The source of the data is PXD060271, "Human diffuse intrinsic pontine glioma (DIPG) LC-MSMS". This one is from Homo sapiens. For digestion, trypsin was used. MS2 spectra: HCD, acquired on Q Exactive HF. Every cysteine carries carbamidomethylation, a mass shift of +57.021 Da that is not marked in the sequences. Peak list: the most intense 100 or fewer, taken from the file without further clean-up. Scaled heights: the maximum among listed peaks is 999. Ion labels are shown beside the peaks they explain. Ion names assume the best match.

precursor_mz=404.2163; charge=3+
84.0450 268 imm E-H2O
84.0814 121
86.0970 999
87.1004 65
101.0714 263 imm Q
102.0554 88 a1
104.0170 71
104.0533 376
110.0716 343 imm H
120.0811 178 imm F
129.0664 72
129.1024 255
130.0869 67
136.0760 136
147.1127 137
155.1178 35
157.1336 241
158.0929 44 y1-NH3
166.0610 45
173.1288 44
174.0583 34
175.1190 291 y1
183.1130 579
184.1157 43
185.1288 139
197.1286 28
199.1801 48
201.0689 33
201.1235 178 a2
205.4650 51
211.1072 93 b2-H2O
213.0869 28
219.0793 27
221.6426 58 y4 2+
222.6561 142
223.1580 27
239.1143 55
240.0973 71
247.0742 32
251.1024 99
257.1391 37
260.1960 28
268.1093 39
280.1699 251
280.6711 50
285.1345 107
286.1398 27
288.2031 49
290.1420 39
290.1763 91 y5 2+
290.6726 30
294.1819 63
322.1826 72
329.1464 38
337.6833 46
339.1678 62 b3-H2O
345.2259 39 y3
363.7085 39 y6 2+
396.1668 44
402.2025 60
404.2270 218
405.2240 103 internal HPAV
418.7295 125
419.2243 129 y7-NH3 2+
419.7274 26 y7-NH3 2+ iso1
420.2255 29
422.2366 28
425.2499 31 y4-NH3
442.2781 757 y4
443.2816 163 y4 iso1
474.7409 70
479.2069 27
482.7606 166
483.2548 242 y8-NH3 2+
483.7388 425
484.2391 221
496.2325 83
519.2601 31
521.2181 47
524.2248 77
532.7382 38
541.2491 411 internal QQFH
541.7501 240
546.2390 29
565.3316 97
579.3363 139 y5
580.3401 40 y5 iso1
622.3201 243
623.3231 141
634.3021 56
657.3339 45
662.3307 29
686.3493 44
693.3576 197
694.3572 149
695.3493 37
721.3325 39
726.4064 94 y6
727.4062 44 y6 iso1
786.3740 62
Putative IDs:
* EVQQFHPAVR - 0.99
Mods: none
Elemental formula: C54H83N17O15
Cleavages seen: 5 of 9
Protein: Germinal-center associated nuclear protein (MCM3AP, O60318)
Organism: Homo sapiens
Order not fixed by the main ion series: E1-Q4, A8-V9